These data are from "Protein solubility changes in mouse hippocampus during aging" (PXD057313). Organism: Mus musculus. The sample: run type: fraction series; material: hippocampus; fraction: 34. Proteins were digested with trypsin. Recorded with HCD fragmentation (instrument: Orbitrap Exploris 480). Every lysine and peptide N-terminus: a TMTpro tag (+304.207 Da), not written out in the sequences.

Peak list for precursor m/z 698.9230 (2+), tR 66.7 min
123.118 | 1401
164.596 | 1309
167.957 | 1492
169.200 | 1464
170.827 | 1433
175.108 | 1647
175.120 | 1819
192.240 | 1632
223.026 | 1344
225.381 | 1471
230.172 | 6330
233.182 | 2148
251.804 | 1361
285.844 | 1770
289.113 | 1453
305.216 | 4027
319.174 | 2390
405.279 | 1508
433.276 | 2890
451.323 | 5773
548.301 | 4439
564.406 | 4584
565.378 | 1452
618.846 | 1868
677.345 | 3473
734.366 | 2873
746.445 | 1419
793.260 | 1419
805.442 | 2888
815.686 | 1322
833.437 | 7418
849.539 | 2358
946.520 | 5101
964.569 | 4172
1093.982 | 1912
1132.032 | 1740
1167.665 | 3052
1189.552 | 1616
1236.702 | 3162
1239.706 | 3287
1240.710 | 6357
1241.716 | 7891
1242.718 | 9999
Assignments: 833.437: b(5), 451.323: y(1), 946.520: b(6), 564.406: y(2), 548.301: b(2), 964.569: y(6), 305.216: intact tag, 677.345: b(3), 433.276: b(1), 805.442: a(5), 734.366: b(4), 849.539: y(5), 405.279: a(1)
Top hit: QDEGVLK
Estimated confidence: 0.99
Chemical formula: C49[13C]14H107N11[15N]4O19; Calculated monoisotopic mass: 1395.8219 Da; Precursor mass error: +6.8 ppm; Share of listed intensity explained: 40%; Bond coverage: 6 of 6; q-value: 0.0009; Protein: Peptidyl-prolyl cis-trans isomerase FKBP4 (Fkbp4, P30416); Species: Mus musculus; Precursor neutral mass: 1395.831 Da